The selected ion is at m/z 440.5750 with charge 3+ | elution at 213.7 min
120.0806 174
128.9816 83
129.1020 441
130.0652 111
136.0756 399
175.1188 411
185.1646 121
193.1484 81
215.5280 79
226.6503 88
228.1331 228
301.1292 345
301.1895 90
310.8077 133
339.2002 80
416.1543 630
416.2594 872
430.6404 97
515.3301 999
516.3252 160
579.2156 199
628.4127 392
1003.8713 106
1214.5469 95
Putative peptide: NWDYLLVQLR - very strong
Elemental formula: C62H94N16O16 | Calculated monoisotopic mass: 1318.7034 Da | Share of listed intensity explained: 70% | Precursor neutral mass: 1318.703 Da | Residues the ladder does not order: N1-W2, Q8-L9
Marked peaks: y1 = 175.1188, y3 = 416.2594, y4 = 515.3301, y5 = 628.4127, b2 = 301.1292, b3 = 416.1543, b4 = 579.2156, VQ internal = 228.1331, immonium Y = 136.0756

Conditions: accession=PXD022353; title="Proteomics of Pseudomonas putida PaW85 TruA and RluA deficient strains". Species sampled: Pseudomonas putida KT2440. Recorded for this sample: strain: PaW85 (KT2440 isogenic); material: whole cells; genotype: wild type; medium: M9 glucose + casamino acids; time: mid-log phase. The proteins underwent trypsin digestion. Mass spectrometer used: LTQ Orbitrap XL.